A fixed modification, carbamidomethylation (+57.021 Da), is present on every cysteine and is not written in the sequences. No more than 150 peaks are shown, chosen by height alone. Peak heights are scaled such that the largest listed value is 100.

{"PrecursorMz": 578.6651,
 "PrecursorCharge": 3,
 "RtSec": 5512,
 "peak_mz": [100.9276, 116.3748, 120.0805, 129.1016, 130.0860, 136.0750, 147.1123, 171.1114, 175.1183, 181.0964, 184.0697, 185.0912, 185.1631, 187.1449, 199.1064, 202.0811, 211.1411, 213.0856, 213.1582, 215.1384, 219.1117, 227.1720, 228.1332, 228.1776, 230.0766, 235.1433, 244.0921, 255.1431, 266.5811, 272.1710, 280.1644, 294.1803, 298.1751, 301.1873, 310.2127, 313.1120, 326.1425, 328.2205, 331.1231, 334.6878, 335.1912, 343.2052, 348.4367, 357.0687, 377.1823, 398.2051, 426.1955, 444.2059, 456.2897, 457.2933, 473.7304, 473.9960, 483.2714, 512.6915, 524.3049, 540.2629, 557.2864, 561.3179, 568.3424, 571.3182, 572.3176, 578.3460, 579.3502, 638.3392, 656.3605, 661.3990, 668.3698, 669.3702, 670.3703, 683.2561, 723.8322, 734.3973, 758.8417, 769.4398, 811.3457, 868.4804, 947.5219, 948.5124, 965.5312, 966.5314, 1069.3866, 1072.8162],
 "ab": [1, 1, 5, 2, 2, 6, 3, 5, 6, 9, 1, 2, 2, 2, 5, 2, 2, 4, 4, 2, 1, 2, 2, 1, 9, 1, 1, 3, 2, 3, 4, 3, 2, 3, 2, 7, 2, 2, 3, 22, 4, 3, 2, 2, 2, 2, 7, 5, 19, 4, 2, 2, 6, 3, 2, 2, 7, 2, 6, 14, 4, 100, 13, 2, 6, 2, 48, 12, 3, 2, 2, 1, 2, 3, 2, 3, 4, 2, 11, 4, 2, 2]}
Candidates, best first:
1. NDTILVLPTVPDLAPR, probability 99%
PTMs: none; Calculated monoisotopic mass: 1732.9723 Da; Share of listed intensity explained: 59%; Stretches of unproven order: N1-D2, T9-V10
Fragment ions:
* 171.1114 = int(PT-CO)
* 175.1183 = y1
* 181.0964 = int(PT-H2O)
* 185.0912 = int(PD-CO)
* 185.1631 = int(LV-CO)
* 187.1449 = int(TI-CO)
* 199.1064 = int(PT)
* 202.0811 = a2
* 211.1411 = int(LP)
* 213.0856 = int(PD)
* 213.1582 = int(LV)
* 215.1384 = int(TI)
* 227.1720 = int(IL)
* 230.0766 = b2
* 255.1431 = y2-NH3
* 272.1710 = y2
* 280.1644 = int(PTV-H2O)
* 298.1751 = int(PTV)
* 310.2127 = int(VLP)
* 313.1120 = b3-H2O
* 328.2205 = int(TIL)
* 331.1231 = b3
* 334.6878 = y6^2
* 335.1912 = y6^2+i
* 343.2052 = y3
* 426.1955 = b4-H2O
* 444.2059 = b4
* 456.2897 = y4
* 457.2933 = y4+i
* 483.2714 = y9^2
* 540.2629 = b5-NH3
* 557.2864 = b5
* 571.3182 = y5
* 572.3176 = y5+i
* 638.3392 = b6-H2O
* 656.3605 = b6
* 668.3698 = y6
* 669.3702 = y6+i
* 670.3703 = y6+2i
* 769.4398 = b7
* 868.4804 = y8
* 947.5219 = y9-H2O
* 948.5124 = y9-NH3
* 965.5312 = y9
* 966.5314 = y9+i

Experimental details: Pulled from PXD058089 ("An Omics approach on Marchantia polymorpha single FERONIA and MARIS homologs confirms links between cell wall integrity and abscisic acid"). The analysed material came from Marchantia polymorpha. Experimental condition: run type: fraction series; material: thallus with rhizoids; pooled conditions: Tak-1, Tak-2, Mpfer-1, Mpmri-1; extract: strong cation exchange fractionation; fraction: SCX fraction 5. For digestion, trypsin was used. Spectra from Q Exactive Plus, fragmentation method HCD.